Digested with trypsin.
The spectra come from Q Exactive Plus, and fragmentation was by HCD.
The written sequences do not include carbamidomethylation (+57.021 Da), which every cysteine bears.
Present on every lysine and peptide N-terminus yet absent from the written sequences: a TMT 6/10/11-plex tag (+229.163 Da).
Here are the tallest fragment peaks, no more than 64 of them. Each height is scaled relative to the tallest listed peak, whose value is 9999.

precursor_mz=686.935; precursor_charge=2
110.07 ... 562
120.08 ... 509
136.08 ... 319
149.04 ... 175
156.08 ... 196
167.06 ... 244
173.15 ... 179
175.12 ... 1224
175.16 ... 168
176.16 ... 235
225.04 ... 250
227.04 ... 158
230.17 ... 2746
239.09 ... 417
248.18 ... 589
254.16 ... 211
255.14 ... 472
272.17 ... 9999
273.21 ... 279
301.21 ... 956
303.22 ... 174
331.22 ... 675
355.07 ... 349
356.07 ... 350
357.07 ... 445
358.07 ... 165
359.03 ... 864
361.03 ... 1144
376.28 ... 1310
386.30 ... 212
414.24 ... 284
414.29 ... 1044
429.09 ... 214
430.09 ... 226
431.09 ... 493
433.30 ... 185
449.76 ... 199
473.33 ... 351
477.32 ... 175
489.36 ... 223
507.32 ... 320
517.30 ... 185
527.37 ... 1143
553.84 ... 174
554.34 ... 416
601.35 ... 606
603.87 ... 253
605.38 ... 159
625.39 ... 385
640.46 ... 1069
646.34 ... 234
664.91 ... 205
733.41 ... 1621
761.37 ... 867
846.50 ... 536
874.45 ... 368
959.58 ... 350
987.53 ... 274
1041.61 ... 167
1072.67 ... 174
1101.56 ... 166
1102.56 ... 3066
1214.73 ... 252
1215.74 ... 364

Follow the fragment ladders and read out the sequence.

Taking the precursor at m/z 686.935 with its charge of 2+, we get a neutral mass of 1371.855 Da.

y ladder as read from the C-terminus, with water plus a proton (19.018) as the base:
y1 376.28: +357.26 = K(+229.16)
y2 507.32: +131.04 = M
y4 733.41: +226.09 = a gap consistent with E + P
y5 846.50: +113.09 = L/I
y6 959.58: +113.08 = L/I
y7 1072.67: +113.09 = L/I
Interval from the last y ion to the full peptide (MH+): 300.19 = A with the terminal +229.16

Starting from a proton (1.007), the b series reads from the N-terminus:
b1 301.21: +300.20 = A with the terminal +229.16
b2 414.29: +113.08 = L/I
b3 527.37: +113.08 = L/I
b4 640.46: +113.09 = L/I

Partial sequence: ALLL{226.09}MK. Mass does not tell L from I, so L stands for either.

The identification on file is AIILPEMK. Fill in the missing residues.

The gap of 226.09 is PE, calculated 226.095.
Calculated mass 1371.857 Da; observed 1371.855 Da.

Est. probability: 99%
Fragment annotation: 230.17 intact tag, 273.21 a1, 301.21 b1, 376.28 y1, 386.30 a2, 414.29 b2, 507.32 y2, 527.37 b3, 640.46 b4, 733.41 y4, 846.50 y5, 959.58 y6, 1072.67 y7